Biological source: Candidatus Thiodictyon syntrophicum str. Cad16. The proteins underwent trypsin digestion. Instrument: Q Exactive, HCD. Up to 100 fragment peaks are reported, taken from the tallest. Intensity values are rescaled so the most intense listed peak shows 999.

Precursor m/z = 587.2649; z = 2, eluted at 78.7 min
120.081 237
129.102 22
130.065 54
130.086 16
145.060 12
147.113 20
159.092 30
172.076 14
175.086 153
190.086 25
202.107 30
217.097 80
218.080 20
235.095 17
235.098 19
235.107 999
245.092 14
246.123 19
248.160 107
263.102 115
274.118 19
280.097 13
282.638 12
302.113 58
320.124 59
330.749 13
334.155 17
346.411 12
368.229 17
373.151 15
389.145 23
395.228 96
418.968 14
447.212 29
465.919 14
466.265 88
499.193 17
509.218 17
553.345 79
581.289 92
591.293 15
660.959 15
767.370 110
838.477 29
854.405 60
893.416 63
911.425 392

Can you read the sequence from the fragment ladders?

Converting the precursor at m/z 587.2649 (2+) to neutral mass gives 1172.515 Da.

y series read C-terminus first; origin at water plus a proton (19.018):
y1 147.113: +128.095 = K
y2 248.160: +101.047 = T
y3 395.228: +147.068 = F
y4 466.265: +71.037 = A
y5 581.289: +115.024 = D
y6 767.370: +186.081 = W
y7 854.405: +87.035 = S
y8 911.425: +57.020 = G
What is left from the last y ion to MH+: 262.10 = a mass that would fit D + F, or M + M

b ladder, starting at 1.007 for a proton, read from the N-terminus:
b2 263.102: +262.095 = a mass that would fit D + F, or M + M
b3 320.124: +57.022 = G

These steps get as far as (262.095 Da)GSWDAFTK, leaving the gaps open.

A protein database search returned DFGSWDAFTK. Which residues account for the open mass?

DF accounts for the 262.095 gap (calc. 262.095).
Total: 1172.514 Da calculated, 1172.515 Da from the precursor.

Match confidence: 0.99
Ion assignments:
- a2, 235.107
- y8, 911.425
- F immonium, 120.081
- b2, 263.102
- y6, 767.370
- y2, 248.160
- y3, 395.228
- y5, 581.289
- y4, 466.265
- y8-H2O, 893.416
- y7, 854.405
- b3, 320.124
- b3-H2O, 302.113
- W immonium, 159.092
- y8-H2O 2+, 447.212
- b4-H2O, 389.145
- y1-H2O, 129.102
- y1, 147.113
- int. SW, 274.118
- int. SW-CO, 246.123
- y1-NH3, 130.086
- int. WDA, 373.151
- b2-H2O, 245.092
- y5-NH3 2+, 282.638
- int. GS, 145.060